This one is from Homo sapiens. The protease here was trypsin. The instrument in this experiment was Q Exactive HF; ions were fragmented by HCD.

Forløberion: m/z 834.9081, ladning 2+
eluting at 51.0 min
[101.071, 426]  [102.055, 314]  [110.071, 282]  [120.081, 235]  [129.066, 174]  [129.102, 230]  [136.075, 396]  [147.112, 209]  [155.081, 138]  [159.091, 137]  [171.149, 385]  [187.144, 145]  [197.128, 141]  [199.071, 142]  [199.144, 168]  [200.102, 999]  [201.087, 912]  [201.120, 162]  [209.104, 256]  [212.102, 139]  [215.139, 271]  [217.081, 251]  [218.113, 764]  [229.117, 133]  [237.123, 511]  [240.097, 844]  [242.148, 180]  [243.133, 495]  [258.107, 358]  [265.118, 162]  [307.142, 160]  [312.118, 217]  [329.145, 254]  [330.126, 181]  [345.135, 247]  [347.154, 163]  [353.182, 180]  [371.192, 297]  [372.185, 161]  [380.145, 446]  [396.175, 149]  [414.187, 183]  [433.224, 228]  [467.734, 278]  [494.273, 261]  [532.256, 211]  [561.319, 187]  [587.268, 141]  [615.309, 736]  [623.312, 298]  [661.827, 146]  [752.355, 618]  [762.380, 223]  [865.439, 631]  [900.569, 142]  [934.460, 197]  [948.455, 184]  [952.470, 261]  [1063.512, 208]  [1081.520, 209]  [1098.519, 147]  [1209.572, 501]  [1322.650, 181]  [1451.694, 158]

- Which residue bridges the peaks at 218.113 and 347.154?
  For a gap of 129.041, the match is glutamate (E), with residue mass 129.043.

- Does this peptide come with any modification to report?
  None to report.

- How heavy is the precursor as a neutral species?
  From (m/z − 1.00728) × 2 we get 1667.802 Da.

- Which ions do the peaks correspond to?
  200.102: y2-H2O+, 201.087: y2-NH3+, 218.113: y2+, 865.439: b8+, 752.355: b7+, 1209.572: b11+, 101.071: Imm-Q, 102.055: Imm-E, 623.312: b6+, 371.192: internal EQL, 110.071: Imm-H, 467.734: b9-H2O++, 952.470: b9+, 494.273: b5+, 209.104: b2+, 329.145: y3-H2O+, 433.224: b8++, 532.256: b10-H2O++, 1081.520: b10+, 1063.512: b10-H2O+, 934.460: b9-H2O+, 330.126: y3-NH3+, 1322.650: b12+, 353.182: internal EQL-H2O, 347.154: y3+, 1451.694: b13+, 661.827: b12++

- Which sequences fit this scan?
  HATALEELSEQLEQA - very high

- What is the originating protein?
  Myosin-10 (MYH10, P35580), residues 1201 to 1215.